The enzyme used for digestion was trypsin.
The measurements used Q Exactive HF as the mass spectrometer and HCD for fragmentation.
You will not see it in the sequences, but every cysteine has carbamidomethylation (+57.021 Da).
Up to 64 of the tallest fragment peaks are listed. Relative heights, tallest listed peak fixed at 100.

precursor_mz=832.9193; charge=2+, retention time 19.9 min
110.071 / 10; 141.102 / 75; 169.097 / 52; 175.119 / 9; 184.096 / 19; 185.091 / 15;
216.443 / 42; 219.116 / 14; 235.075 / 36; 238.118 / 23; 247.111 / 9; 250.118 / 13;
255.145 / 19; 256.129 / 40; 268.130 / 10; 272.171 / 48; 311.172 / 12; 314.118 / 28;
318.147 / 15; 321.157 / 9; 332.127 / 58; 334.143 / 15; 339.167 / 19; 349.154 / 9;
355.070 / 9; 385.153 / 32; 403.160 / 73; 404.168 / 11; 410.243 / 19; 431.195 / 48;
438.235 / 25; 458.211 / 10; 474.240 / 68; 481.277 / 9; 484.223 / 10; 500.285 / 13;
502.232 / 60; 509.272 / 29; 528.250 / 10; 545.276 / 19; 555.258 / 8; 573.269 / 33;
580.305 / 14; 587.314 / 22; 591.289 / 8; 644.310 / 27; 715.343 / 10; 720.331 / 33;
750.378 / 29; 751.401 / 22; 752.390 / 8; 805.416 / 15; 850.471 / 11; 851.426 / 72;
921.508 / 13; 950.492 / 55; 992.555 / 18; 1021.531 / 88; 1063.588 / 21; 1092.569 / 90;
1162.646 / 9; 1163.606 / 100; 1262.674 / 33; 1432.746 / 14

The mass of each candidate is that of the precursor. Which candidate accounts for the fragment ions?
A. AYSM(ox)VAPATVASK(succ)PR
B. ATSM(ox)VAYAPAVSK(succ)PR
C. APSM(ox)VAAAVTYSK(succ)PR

Candidate C.

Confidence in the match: very high, 99%
Peak identities: 141.102 = a2; 169.097 = b2; 175.119 = y1; 185.091 = int PS; 219.116 = int M(ox)V-CO; 235.075 = int SM(ox); 238.118 = b3-H2O; 247.111 = int M(ox)V; 255.145 = y2-NH3; 256.129 = b3; 272.171 = y2; 314.118 = int PSM(ox)-H2O; 318.147 = int M(ox)VA; 332.127 = int PSM(ox); 334.143 = int SM(ox)V; 339.167 = b4-CH4SO; 385.153 = b4-H2O; 403.160 = b4; 431.195 = int PSM(ox)V; 438.235 = b5-CH4SO; 474.240 = a5; 484.223 = b5-H2O; 500.285 = y3; 502.232 = b5; 509.272 = b6-CH4SO; 545.276 = a6; 555.258 = b6-H2O; 573.269 = b6; 580.305 = b7-CH4SO; 587.314 = y4; 644.310 = b7; 715.343 = b8; 750.378 = y5; 851.426 = y6; 950.492 = y7; 1021.531 = y8; 1092.569 = y9; 1163.606 = y10; 1262.674 = y11; 1432.746 = y13-CH4SO